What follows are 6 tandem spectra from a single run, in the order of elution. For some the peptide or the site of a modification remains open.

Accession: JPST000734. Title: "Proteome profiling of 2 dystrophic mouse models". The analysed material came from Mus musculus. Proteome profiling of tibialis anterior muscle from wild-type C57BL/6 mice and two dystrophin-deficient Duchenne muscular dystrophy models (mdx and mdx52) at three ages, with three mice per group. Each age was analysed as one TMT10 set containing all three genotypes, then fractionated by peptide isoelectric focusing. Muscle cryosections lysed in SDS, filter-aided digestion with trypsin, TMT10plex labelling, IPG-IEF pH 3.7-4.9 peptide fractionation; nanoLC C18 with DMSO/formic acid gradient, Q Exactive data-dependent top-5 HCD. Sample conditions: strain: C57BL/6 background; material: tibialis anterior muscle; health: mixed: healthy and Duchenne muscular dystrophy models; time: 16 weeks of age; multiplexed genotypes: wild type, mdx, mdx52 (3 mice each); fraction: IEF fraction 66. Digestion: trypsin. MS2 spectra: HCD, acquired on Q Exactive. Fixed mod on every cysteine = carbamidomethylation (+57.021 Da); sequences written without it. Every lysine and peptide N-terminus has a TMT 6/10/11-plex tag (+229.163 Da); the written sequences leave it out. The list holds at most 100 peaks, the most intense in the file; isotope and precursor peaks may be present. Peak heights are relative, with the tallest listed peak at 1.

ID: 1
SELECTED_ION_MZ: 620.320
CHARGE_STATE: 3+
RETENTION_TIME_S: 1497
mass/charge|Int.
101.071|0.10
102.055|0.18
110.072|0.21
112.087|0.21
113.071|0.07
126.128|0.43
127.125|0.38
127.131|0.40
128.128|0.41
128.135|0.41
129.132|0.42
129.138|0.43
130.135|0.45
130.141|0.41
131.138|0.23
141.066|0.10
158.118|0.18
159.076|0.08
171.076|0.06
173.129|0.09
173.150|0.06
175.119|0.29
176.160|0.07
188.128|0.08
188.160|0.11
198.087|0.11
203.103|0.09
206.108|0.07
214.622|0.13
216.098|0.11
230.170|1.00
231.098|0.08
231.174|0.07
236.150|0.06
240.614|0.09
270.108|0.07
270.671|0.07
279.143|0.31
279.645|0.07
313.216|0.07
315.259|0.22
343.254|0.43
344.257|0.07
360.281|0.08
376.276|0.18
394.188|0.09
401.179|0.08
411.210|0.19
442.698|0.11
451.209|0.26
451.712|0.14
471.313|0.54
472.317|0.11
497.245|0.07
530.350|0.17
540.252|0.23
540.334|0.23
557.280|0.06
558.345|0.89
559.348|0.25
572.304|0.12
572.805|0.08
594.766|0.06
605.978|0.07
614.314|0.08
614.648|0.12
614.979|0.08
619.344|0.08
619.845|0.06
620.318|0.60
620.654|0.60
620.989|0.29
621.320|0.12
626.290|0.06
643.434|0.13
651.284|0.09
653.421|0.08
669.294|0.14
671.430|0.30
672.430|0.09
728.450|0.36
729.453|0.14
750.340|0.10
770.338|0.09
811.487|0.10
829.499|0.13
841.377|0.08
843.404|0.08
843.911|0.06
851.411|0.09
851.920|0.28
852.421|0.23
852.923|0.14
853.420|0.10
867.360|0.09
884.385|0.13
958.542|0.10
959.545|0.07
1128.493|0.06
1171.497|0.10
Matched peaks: imm. Q (101.071); imm. E (102.055); imm. R-NH3 (112.087); reporter (126.128); reporter (127.125); reporter (127.131); reporter (128.128); reporter (128.135); reporter (129.132); reporter (129.138); reporter (130.135); reporter (130.141); reporter (131.138); internal-GT-H2O (141.066); internal-GT (159.076); y1 (175.119); internal-QS-H2O (198.087); internal-TE-CO (203.103); y3-NH3++ (206.108); y3++ (214.622); internal-QS (216.098); tag ion (230.170); internal-TE (231.098); tag ion M+1 (231.174); y4++ (279.143); y4++ M+1 (279.645); a1 (315.259); b1 (343.254); b1 M+1 (344.257); y6++ (394.188); y3-NH3 (411.210); y7-NH3++ (442.698); y7++ (451.209); y7++ M+1 (451.712); b2 (471.313); b2 M+1 (472.317); a3 (530.350); y4-NH3 (540.252); b3-H2O (540.334); y4 (557.280); b3 (558.345); b3 M+1 (559.348); y10++ (594.766); parent-H2O+++ (614.314); parent-NH3+++ (614.648); parent-NH3+++ M+1 (614.979); parent+++ (620.318); parent+++ M+1 (620.654); parent+++ M+2 (620.989); parent+++ M+3 (621.320); a4 (643.434); b4-H2O (653.421); y5-NH3 (669.294); b4 (671.430); b4 M+1 (672.430); b5 (728.450); b5 M+1 (729.453); y13-NH3++ (750.340); y6-NH3 (770.338); b6-H2O (811.487); b6 (829.499); y7-NH3 (884.385); b7 (958.542); b7 M+1 (959.545); y10-NH3 (1171.497)
Plausible peptides:
1. LQSIGTENTEEN[Ammonia-loss]RR - 75%

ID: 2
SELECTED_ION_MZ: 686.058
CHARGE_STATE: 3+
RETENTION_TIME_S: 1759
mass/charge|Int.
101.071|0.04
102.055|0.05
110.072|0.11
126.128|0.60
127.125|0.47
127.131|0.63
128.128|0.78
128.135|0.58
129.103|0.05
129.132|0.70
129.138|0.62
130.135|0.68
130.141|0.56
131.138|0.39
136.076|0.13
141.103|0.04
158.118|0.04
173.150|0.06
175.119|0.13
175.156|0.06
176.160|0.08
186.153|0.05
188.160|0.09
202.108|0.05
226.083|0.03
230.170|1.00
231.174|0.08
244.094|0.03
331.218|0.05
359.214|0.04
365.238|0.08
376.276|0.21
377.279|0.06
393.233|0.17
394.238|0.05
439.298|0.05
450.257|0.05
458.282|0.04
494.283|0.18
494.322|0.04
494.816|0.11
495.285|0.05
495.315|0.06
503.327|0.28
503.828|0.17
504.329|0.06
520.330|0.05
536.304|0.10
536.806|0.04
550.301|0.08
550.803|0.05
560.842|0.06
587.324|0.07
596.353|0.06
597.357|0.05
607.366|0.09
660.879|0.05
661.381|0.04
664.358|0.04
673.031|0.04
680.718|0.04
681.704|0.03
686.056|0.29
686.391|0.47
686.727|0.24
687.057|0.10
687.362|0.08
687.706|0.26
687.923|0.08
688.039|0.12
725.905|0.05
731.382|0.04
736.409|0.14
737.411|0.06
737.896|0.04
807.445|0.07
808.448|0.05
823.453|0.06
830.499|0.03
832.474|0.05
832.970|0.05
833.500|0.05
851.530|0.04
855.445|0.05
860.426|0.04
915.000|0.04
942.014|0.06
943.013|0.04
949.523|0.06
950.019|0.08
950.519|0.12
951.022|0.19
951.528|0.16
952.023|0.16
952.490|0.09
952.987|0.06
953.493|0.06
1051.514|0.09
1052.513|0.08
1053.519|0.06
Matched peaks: imm. Q (101.071); imm. E (102.055); reporter (126.128); reporter (127.125); reporter (127.131); reporter (128.128); reporter (128.135); reporter (129.132); reporter (129.138); reporter (130.135); reporter (130.141); reporter (131.138); imm. Y (136.076); tag ion (230.170); tag ion M+1 (231.174); a1 (365.238); y1 (376.276); y1 M+1 (377.279); b1 (393.233); b1 M+1 (394.238); y4++ (439.298); b2 (494.283); y5-H2O++ (494.322); y5-NH3++ (494.816); b2 M+1 (495.285); y5-NH3++ M+1 (495.315); y5++ (503.327); y5++ M+1 (503.828); y5++ M+2 (504.329); y6++ (560.842); b3 (607.366); y8++ (660.879); y8++ M+1 (661.381); parent+++ (686.056); parent+++ M+1 (686.391); parent+++ M+2 (686.727); parent+++ M+3 (687.057); b4 (736.409); b4 M+1 (737.411); b5 (807.445); b5 M+1 (808.448); y11++ (832.474); y11++ M+1 (832.970); b7 (1051.514); b7 M+1 (1052.513); b7 M+2 (1053.519)
Plausible peptides:
1. YTIEAEN[Deamidated]QSGKK - 99%
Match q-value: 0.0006
Organism: Mus musculus

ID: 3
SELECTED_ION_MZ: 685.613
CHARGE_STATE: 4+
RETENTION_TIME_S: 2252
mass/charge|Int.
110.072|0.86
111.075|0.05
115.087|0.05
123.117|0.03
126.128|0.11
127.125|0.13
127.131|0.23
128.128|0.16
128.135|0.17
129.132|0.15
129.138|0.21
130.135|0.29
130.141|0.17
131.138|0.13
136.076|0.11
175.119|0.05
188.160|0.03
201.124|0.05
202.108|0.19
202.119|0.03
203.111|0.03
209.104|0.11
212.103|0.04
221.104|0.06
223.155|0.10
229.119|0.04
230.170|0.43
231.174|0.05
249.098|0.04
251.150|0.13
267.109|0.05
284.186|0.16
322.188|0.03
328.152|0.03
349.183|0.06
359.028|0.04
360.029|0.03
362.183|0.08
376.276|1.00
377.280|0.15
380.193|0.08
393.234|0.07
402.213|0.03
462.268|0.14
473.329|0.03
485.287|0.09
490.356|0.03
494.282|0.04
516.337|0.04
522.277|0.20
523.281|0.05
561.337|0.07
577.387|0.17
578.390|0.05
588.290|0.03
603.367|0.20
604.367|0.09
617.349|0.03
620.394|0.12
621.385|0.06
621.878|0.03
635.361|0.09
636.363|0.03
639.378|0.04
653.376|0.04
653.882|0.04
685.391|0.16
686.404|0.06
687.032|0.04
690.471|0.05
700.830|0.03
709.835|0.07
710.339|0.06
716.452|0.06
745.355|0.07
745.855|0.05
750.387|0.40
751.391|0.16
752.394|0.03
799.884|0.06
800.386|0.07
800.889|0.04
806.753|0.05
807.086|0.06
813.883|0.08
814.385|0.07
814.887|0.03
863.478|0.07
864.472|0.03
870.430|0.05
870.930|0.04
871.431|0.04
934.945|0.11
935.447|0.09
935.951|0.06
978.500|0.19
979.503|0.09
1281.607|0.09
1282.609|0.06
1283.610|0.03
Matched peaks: imm. H (110.072); imm. H M+1 (111.075); reporter (126.128); reporter (127.125); reporter (127.131); reporter (128.128); reporter (128.135); reporter (129.132); reporter (129.138); reporter (130.135); reporter (130.141); reporter (131.138); imm. Y (136.076); internal-IS (201.124); internal-HA (209.104); internal-HL-CO (223.155); internal-ID (229.119); tag ion (230.170); tag ion M+1 (231.174); internal-EH-H2O (249.098); internal-HL (251.150); internal-EH (267.109); internal-AHL (322.188); internal-HLE-H2O (362.183); y1 (376.276); y1 M+1 (377.280); internal-HLE (380.193); b1 (393.234); a2 (494.282); b2 (522.277); b2 M+1 (523.281); b3-H2O (617.349); b3 (635.361); b3 M+1 (636.363); b10-H2O++ (700.830); b10++ (709.835); b10++ M+1 (710.339); b11++ (745.355); b11++ M+1 (745.855); b4 (750.387); b4 M+1 (751.391); b4 M+2 (752.394); b12++ (813.883); b12++ M+1 (814.385); b12++ M+2 (814.887); b5 (863.478); b13++ (870.430); b13++ M+1 (870.930); b13++ M+2 (871.431); b14++ (934.945); b14++ M+1 (935.447); b14++ M+2 (935.951); b6 (978.500); b6 M+1 (979.503); b9 (1281.607); b9 M+1 (1282.609); b9 M+2 (1283.610)
Plausible peptides:
1. YEIDLDTSDHAHLEHISRK at M+2 - 99%
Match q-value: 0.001
Organism: Mus musculus

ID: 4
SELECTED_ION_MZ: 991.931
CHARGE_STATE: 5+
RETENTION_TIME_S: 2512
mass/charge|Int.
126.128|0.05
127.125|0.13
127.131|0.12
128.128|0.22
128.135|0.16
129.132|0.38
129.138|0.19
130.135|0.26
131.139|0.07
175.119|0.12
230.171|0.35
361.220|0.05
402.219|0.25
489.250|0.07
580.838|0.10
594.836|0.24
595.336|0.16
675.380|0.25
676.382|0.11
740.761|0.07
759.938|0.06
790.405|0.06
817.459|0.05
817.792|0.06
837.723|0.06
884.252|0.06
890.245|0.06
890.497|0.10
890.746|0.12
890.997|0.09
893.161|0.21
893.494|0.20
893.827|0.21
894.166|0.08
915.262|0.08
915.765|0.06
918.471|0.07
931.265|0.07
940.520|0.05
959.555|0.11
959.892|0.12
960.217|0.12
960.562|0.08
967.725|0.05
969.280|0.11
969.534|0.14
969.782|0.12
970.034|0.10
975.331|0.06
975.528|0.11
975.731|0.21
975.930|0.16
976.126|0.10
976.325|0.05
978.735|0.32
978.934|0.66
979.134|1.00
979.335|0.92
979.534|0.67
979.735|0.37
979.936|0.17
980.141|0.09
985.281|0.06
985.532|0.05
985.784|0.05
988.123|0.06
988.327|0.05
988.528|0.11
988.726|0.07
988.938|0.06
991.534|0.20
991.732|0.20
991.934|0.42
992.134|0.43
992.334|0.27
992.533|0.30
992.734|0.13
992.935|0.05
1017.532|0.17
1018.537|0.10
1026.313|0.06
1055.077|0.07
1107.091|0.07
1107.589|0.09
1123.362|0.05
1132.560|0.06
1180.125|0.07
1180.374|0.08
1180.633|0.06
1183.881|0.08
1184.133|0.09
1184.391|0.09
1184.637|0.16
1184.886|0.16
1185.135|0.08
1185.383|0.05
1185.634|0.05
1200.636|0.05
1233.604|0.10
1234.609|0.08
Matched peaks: reporter (126.128); reporter (127.125); reporter (127.131); reporter (128.128); reporter (128.135); reporter (129.132); reporter (129.138); reporter (130.135); reporter (131.139); y1 (175.119); tag ion (230.171); y3 (361.220); b2 (402.219); b3 (489.250); b8++ (594.836); b8++ M+1 (595.336); y6 (675.380); y6 M+1 (676.382); y7 (790.405); b19+++ (893.161); b19+++ M+1 (893.494); b19+++ M+2 (893.827); b19+++ M+3 (894.166); y8 (918.471); parent-CH4SO^5 (978.735); parent-CH4SO^5 M+1 (978.934); parent-CH4SO^5 M+2 (979.134); parent-CH4SO^5 M+3 (979.335); parent-NH3^5 (988.123); parent-NH3^5 M+1 (988.327); parent-NH3^5 M+2 (988.528); parent-NH3^5 M+3 (988.726); parent^5 (991.534); parent^5 M+1 (991.732); parent^5 M+2 (991.934); parent^5 M+3 (992.134); y9 (1017.532); y9 M+1 (1018.537); y10 (1132.560); y11 (1233.604); y11 M+1 (1234.609)
Plausible peptides:
1. GDSPASSKPVSINYKTEIDKPSQM[Oxidation]QVTDVQDNSISVR at M+2 - 35%
2. GDSPASSKPVSINYKTEIDKPSQ[Deamidated]M[Oxidation]QVTDVQDNSISVR at M+1 - 20%
3. GDSPASSKPVSINYKTEIDKPSQM[Oxidation]Q[Deamidated]VTDVQDNSISVR at M+1 - 20%
4. GDSPASSKPVSIN[Deamidated]YKTEIDKPSQM[Oxidation]QVTDVQDNSISVR at M+1 - 15%
A deamidated peptide is hard to tell from a heavier isotope of the unmodified one.
Organism: Mus musculus

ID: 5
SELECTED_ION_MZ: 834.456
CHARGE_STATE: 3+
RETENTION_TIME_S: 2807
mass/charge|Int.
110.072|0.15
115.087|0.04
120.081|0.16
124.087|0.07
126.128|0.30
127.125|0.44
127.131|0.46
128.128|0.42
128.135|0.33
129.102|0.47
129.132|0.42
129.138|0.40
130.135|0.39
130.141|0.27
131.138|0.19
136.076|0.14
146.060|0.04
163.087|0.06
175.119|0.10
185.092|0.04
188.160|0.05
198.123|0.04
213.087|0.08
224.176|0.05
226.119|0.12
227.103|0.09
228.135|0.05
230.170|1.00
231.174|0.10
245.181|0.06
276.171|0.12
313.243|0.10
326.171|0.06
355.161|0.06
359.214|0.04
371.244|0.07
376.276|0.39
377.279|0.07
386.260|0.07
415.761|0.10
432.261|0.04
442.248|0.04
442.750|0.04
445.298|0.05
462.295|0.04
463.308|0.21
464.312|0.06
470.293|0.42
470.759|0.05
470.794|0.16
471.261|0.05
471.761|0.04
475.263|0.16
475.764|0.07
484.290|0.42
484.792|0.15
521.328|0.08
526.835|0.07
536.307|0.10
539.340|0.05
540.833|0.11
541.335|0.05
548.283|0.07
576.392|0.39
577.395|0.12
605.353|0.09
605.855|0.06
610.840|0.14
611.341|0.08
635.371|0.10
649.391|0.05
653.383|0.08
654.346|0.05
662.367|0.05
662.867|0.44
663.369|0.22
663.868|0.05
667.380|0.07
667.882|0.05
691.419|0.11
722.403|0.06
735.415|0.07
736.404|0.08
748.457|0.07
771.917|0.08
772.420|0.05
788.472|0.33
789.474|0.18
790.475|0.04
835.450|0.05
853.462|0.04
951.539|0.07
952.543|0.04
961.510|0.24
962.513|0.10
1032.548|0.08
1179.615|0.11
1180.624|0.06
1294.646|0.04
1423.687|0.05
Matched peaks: imm. H (110.072); imm. F (120.081); reporter (126.128); reporter (127.125); reporter (127.131); reporter (128.128); reporter (128.135); reporter (129.132); reporter (129.138); reporter (130.135); reporter (130.141); reporter (131.138); y1 (175.119); tag ion (230.170); tag ion M+1 (231.174); internal-PEV (326.171); b1 (359.214); b3++ (415.761); b4++ (484.290); b4++ M+1 (484.792); b5++ (540.833); b5++ M+1 (541.335); b6++ (605.353); b6++ M+1 (605.855); b7++ (662.867); b7++ M+1 (663.369); b7++ M+2 (663.868); b8++ (736.404); b9++ (771.917); b9++ M+1 (772.420); b13-NH3++ (961.510)
Plausible peptides:
1. EKNHIEDFAPEVAWVTR at M+2 - 99%
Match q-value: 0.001
Organism: Mus musculus

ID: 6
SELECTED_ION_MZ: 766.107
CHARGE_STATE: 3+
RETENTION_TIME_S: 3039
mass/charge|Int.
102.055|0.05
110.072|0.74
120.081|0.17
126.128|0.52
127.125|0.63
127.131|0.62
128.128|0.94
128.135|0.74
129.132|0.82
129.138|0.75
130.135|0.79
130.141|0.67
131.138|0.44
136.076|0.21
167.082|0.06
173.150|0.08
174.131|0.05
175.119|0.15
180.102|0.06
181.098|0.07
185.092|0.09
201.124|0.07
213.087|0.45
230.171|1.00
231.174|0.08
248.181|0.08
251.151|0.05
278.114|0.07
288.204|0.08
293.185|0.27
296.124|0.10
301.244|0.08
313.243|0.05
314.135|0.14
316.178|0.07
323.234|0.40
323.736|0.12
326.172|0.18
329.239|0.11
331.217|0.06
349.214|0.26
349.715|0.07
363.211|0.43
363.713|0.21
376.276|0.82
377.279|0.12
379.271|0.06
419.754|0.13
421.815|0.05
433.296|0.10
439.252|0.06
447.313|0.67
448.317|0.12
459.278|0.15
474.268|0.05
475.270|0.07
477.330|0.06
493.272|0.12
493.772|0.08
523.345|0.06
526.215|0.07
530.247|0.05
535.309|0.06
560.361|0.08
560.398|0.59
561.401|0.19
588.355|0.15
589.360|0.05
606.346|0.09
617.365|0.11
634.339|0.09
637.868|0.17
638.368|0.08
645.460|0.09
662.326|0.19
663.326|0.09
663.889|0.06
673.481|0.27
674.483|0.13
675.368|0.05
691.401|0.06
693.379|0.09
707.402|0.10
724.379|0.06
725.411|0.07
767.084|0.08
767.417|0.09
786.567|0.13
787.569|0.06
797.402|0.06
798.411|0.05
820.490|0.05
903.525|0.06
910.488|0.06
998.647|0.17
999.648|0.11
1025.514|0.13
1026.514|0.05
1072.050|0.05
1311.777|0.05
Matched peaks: imm. H (110.072); reporter (126.128); reporter (127.125); reporter (127.131); reporter (128.128); reporter (128.135); reporter (129.132); reporter (129.138); reporter (130.135); reporter (130.141); reporter (131.138); tag ion (230.171); tag ion M+1 (231.174); internal-PDT-H2O (296.124); internal-PDT (314.135); internal-PDI (326.172); b1 (331.217); b4++ (363.211); b4++ M+1 (363.713); y1 (376.276); y1 M+1 (377.279); b5++ (419.754); y2 (447.313); y2 M+1 (448.317); b2 (459.278); b6++ (493.272); b6++ M+1 (493.772); internal-PDTPD (526.215); y3 (560.398); y3 M+1 (561.401); y4 (673.481); y4 M+1 (674.483); b4-H2O (707.402); b4 (725.411); y5 (786.567); y5 M+1 (787.569); b5-H2O (820.490); y7 (998.647); y7 M+1 (999.648); y10 (1311.777)
Plausible peptides:
1. TQIH[Oxidation]IM[Oxidation]PDTPDIILAK - 60%